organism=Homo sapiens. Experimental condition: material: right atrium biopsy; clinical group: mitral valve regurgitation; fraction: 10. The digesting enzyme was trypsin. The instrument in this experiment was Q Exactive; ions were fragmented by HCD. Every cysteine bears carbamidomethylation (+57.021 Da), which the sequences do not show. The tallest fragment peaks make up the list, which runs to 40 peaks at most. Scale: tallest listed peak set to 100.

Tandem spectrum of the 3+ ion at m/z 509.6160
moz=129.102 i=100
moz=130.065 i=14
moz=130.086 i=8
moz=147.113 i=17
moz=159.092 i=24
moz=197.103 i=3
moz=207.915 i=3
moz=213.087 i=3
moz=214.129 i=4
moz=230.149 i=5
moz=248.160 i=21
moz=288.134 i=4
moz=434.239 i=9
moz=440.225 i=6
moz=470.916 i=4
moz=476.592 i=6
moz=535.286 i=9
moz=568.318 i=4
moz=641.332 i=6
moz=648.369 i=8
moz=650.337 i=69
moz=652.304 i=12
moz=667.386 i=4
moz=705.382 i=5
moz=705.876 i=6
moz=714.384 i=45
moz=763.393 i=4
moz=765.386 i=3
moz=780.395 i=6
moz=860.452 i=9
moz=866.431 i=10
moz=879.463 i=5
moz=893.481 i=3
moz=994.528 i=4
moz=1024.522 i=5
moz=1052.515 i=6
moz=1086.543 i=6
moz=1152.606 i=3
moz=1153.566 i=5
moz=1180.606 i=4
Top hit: VKGRPEPDITWTK
How sure: confident, 99%
Other contenders: n/a
Formula: C69H111N19O20
Calculated mass: 1525.8253 Da
Mass error: +0.6 ppm
Share of listed intensity explained: 81%
Bonds covered: 10 of 12
Protein match: Titin (TTN, Q8WZ42)
Protein positions: 18859-18871
Observed mass: 1525.826 Da
Order taken from the database: G3-R4, P5-E6
Explained peaks: 129.102 is y1-H2O, 130.086 is y1-NH3, 147.113 is y1, 159.092 is W immonium, 213.087 is internal PD, 214.129 is internal GR, 230.149 is y2-H2O, 248.160 is y2, 288.134 is internal TW, 434.239 is y3, 440.225 is internal GRPE, 476.592 is y12(3+), 535.286 is y4, 641.332 is y11-H2O(2+), 648.369 is y5, 650.337 is y11(2+), 667.386 is b6, 705.382 is y12-H2O(2+), 705.876 is y12-NH3(2+), 714.384 is y12(2+), 763.393 is y6, 860.452 is y7, 879.463 is b8, 1086.543 is y9